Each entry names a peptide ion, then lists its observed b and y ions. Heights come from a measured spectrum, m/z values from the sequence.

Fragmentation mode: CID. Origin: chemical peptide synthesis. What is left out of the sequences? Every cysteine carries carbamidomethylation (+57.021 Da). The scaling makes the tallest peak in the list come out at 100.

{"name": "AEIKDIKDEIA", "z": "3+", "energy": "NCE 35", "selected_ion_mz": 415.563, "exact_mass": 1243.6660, "MZ": [201.087, 203.139, 279.150, 288.155, 314.171, 332.182, 335.692, 344.697, 402.211, 442.266, 447.209, 457.253, 466.258, 521.774, 522.800, 557.293, 575.304, 578.316, 587.322, 670.377, 688.388, 798.472, 803.415, 913.499, 1042.542], "i": [6, 1, 1, 1, 2, 1, 1, 3, 1, 1, 1, 1, 1, 19, 22, 4, 1, 100, 1, 12, 1, 1, 1, 1, 1], "label": ["b2", "y2", "b5²⁺", "y5²⁺", "b3", "y3", "b6²⁺", "y6²⁺", "y7²⁺", "b4", "y4", "b8²⁺", "y8²⁺", "b9²⁺", "y9²⁺", "b5", "y5", "b10²⁺", "y10²⁺", "b6", "y6", "b7", "y7", "b8", "b9"]}

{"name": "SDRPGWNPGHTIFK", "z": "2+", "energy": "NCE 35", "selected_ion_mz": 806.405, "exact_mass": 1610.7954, "MZ": [294.181, 359.167, 400.227, 407.186, 407.265, 456.220, 457.248, 484.223, 508.313, 513.242, 550.288, 552.752, 603.276, 627.325, 645.372, 659.818, 699.321, 702.393, 705.375, 733.352, 799.446, 813.364, 910.417, 913.489, 967.438, 1099.568, 1104.497, 1156.590, 1205.545, 1253.643, 1318.629, 1465.697], "i": [13, 18, 1, 7, 7, 2, 1, 1, 14, 4, 2, 8, 45, 7, 14, 42, 16, 6, 100, 76, 29, 28, 3, 9, 14, 2, 21, 2, 9, 20, 23, 3], "label": ["y2", "b3", "y7²⁺", "b7²⁺", "y3", "b4", "y8²⁺", "b9²⁺", "y4", "b5", "y9²⁺", "b10²⁺", "b11²⁺", "y11²⁺", "y5", "b12²⁺", "b6", "y6", "y12²⁺", "b13²⁺", "y7", "b7", "b8", "y8", "b9", "y9", "b10", "y10", "b11", "y11", "b12", "b13"]}

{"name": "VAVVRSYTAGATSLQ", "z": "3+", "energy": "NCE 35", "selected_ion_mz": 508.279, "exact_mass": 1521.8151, "MZ": [147.076, 171.113, 260.160, 263.179, 270.181, 347.193, 369.250, 388.227, 448.240, 474.269, 519.277, 525.351, 538.298, 576.299, 577.794, 588.822, 627.328, 632.338, 647.336, 676.862, 688.880, 712.381, 748.384, 775.446, 876.494, 911.447, 947.531, 998.479, 1004.552, 1075.589, 1176.637, 1263.669], "i": [9, 3, 8, 1, 1, 8, 2, 6, 11, 21, 2, 2, 8, 12, 6, 11, 8, 22, 7, 16, 100, 5, 4, 2, 2, 1, 1, 1, 1, 1, 1, 1], "label": ["y1", "b2", "y2", "b5²⁺", "b3", "y3", "b4", "b7²⁺", "y4", "b9²⁺", "y5", "b5", "b11²⁺", "y6", "y11²⁺", "b12²⁺", "y12²⁺", "b13²⁺", "y7", "y13²⁺", "b14²⁺", "y14²⁺", "y8", "b7", "b8", "y9", "b9", "y10", "b10", "b11", "b12", "b13"]}